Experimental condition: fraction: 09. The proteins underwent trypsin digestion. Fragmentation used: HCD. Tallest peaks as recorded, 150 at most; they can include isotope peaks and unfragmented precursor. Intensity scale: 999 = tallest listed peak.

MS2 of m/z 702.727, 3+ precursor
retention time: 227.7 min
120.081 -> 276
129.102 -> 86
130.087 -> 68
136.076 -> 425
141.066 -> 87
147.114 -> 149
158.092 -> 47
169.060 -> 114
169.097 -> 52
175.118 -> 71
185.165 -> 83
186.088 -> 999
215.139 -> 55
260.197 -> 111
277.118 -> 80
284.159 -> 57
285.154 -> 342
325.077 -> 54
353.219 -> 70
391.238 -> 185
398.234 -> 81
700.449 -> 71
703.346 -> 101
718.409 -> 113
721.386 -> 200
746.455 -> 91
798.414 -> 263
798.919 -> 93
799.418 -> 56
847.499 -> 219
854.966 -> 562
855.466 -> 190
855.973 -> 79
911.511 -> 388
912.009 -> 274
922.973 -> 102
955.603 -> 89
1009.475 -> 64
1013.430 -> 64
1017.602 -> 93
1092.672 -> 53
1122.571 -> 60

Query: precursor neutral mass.
Neutral mass: 2105.159 Da; formula: (m/z − 1.00728) × 3.

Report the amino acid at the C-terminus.
It is lysine (K).

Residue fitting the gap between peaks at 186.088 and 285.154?
Delta = 99.066; match: valine (V) (residue mass 99.068).

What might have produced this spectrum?
ANVILC(+57.02)SQQHLAAPLVMLK 0.99

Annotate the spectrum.
129.102 -> y1-H2O; 130.087 -> y1-NH3; 147.114 -> y1; 158.092 -> a2; 169.060 -> b2-NH3; 169.097 -> int. AP; 186.088 -> b2; 260.197 -> y2; 285.154 -> b3; 353.219 -> int. LAAP; 391.238 -> y3; 398.234 -> b4; 700.449 -> y6; 718.409 -> y13(2+); 798.414 -> y14(2+); 798.919 -> y14(2+) iso1; 799.418 -> y14(2+) iso2; 854.966 -> y15(2+); 855.466 -> y15(2+) iso1; 855.973 -> y15(2+) iso2; 911.511 -> y16(2+); 912.009 -> y16(2+) iso1; 955.603 -> y9; 1092.672 -> y10

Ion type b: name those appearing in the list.
b2, b3 and b4.

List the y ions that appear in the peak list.
y1, y2, y3, y6, y9, y10, y13, y14, y15 and y16.

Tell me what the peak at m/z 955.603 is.
The ion y9 gives the peak at m/z 955.603; it corresponds to the last 9 residues (LAAPLVMLK), charge 1+.

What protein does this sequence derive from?
Polyunsaturated fatty acid lipoxygenase ALOX15 (ALOX15, P16050), residues 286 to 304.